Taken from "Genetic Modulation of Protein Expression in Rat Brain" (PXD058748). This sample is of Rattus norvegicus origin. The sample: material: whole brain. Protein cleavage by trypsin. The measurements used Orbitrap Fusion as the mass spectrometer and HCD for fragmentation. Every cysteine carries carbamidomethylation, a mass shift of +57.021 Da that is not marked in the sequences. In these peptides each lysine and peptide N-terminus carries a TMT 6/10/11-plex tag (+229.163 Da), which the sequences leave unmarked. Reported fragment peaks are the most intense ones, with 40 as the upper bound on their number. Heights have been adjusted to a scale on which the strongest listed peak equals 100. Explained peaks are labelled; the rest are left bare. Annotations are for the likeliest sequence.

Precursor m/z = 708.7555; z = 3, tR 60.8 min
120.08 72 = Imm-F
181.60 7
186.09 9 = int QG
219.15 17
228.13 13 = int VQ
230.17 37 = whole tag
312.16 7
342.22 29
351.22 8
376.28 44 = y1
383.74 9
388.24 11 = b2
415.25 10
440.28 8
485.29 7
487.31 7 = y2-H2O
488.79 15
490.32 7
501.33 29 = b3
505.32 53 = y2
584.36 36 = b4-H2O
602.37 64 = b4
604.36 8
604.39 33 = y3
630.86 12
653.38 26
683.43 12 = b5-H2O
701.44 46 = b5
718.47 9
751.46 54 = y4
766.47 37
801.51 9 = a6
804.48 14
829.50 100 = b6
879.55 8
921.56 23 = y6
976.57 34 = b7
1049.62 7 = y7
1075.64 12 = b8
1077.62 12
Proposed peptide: SALTVQFVQGIFVEK (0.99)
Intensity explained: 74%
Cleavages seen: 12 of 14
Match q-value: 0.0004
Measured neutral mass: 2123.245 Da